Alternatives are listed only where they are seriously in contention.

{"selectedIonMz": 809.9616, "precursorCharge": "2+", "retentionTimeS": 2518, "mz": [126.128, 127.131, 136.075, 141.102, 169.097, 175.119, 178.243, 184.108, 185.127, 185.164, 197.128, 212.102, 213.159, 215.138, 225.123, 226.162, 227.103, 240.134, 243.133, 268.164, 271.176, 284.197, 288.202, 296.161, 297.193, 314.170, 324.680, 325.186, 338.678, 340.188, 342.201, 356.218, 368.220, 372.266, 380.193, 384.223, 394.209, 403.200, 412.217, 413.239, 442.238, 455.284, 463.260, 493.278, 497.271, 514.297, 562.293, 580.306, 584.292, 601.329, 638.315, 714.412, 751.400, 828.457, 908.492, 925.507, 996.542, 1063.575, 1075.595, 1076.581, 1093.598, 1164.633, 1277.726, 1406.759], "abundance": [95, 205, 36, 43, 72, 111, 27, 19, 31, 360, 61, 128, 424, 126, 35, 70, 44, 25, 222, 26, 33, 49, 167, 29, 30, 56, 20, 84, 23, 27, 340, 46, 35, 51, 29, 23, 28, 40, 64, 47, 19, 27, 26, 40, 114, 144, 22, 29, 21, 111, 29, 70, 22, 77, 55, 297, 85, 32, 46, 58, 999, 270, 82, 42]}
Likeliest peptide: VIEIAPAPNLSPELR 0.99
Precursor mass error: -0.2 ppm | Matched intensity: 82% | Backbone bonds with an ion: 12 of 14 | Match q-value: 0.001 | Protein match: Pyruvate carboxylase (KCV87_26065, A0AA45R2K7) | Protein positions: 238-252 | Observed mass: 1617.909 Da | Residues whose order the peaks leave open: V1-I2, P12-E13
Peak annotations: 141.10 is int(AP-CO), 169.10 is int(AP), 175.12 is y1, 184.11 is int(PN-CO), 185.13 is int(IA), 185.16 is a2, 212.10 is int(PN), 213.16 is b2, 215.14 is int(IE-CO), 225.12 is int(IE-H2O), 227.10 is int(PE), 240.13 is int(APA), 243.13 is int(IE), 271.18 is y2-NH3, 288.20 is y2, 296.16 is int(EIA-H2O), 314.17 is int(EIA), 325.19 is int(PNL), 340.19 is int(PEL), 342.20 is b3, 356.22 is int(IEI), 380.19 is int(PAPN), 412.22 is int(PNLS), 455.28 is b4, 463.26 is y8(2+), 493.28 is int(PAPNL), 497.27 is y4-NH3, 514.30 is y4, 580.31 is int(PAPNLS), 601.33 is y5, 638.32 is int(PNLSPE), 714.41 is y6, 828.46 is y7, 925.51 is y8, 996.54 is y9, 1075.60 is y10-H2O, 1093.60 is y10, 1164.63 is y11, 1277.73 is y12, 1406.76 is y13

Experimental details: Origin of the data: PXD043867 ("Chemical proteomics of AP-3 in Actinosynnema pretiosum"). The biological material was derived from Actinosynnema pretiosum. Mycelial lysate incubated with probe, UV 365 nm crosslinking, click to biotin-azide, streptavidin enrichment, on-bead trypsin digestion, TMT 126 (dead-YNE) / 127 (QG-YNE) labelling; nanoLC PepMap C18, Orbitrap Fusion Lumos. Proteolysis: trypsin. Fragment spectra were generated by HCD and measured on Orbitrap Fusion Lumos.